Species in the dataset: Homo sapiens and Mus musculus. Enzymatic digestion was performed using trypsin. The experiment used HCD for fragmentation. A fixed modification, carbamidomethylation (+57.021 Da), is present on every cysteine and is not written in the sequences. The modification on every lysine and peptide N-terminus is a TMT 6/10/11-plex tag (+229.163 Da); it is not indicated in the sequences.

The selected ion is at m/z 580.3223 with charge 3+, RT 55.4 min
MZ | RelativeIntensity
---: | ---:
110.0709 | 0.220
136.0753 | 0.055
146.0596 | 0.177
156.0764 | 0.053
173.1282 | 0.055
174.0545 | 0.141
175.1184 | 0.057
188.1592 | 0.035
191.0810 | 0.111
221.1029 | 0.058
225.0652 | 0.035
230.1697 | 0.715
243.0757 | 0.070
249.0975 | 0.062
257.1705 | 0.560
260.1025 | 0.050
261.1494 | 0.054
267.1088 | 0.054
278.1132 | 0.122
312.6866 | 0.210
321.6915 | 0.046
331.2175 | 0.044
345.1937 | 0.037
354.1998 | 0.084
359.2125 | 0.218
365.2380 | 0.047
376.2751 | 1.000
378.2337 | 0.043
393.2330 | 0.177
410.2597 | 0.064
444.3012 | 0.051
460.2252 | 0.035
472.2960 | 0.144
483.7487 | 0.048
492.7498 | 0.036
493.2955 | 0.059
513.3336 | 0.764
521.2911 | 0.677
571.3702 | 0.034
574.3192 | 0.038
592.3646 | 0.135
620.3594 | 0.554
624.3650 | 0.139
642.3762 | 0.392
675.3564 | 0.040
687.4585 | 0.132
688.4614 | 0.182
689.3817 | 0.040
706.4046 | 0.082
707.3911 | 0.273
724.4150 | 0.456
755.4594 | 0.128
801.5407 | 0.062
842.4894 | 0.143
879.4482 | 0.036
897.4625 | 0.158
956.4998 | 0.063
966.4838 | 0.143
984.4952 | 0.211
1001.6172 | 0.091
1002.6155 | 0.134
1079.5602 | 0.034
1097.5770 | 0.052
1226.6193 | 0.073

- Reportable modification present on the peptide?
  Yes, the peptide carries oxidation to kynurenine on W5.

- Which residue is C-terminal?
  Lysine (K)

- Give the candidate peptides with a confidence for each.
  YQVSW[Trp->Kynurenin]SLEHK, probability 90%

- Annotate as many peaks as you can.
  [(110.0709, "Imm-H"), (136.0753, "Imm-Y"), (230.1697, "whole tag"), (249.0975, "EH-H2O internal"), (257.1705, "y2(2+)"), (260.1025, "SW[Trp->Kynurenin]-H2O internal"), (267.1088, "EH internal"), (278.1132, "SW[Trp->Kynurenin] internal"), (312.6866, "y3-H2O(2+)"), (321.6915, "y3(2+)"), (365.2380, "a1"), (376.2751, "y1"), (378.2337, "y4(2+)"), (393.2330, "b1"), (493.2955, "a2"), (513.3336, "y2"), (521.2911, "b2"), (574.3192, "precursor-H2O(3+)"), (592.3646, "a3"), (620.3594, "b3"), (624.3650, "y3-H2O"), (642.3762, "y3"), (689.3817, "b4-H2O"), (707.3911, "b4"), (755.4594, "y4"), (842.4894, "y5"), (879.4482, "b5-H2O"), (897.4625, "b5"), (956.4998, "a6"), (966.4838, "b6-H2O"), (984.4952, "b6"), (1079.5602, "b7-H2O"), (1097.5770, "b7"), (1226.6193, "b8")]

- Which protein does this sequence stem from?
  Translocon-associated protein subunit delta (Ssr4, Q62186, Mus musculus), residues 85 to 94.

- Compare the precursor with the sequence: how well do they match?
  The expected m/z is 580.3225, making the error -0.3 ppm.

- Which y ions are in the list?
  y1, y2, y3, y4 and y5.